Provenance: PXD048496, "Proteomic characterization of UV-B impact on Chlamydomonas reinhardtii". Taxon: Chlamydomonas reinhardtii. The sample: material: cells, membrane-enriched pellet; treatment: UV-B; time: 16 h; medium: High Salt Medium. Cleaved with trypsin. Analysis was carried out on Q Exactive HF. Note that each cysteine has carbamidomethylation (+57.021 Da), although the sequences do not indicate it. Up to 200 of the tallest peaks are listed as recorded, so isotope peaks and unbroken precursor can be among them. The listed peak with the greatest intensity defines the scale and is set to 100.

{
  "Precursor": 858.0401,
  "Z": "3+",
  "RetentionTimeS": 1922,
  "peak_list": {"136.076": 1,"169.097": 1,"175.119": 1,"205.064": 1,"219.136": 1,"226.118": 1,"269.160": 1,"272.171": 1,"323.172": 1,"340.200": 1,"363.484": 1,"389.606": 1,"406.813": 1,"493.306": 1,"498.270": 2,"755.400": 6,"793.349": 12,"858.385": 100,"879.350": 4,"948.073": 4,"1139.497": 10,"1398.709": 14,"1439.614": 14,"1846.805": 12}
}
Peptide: AGPAAADGDPFYYHTTDMSTEQAR [60%]
Peak assignments: [(175.119, "y1"), (1139.497, "y10"), (1439.614, "y12"), (1846.805, "y15"), (226.118, "b3"), (169.097, "internal PA"), (136.076, "Y immonium")]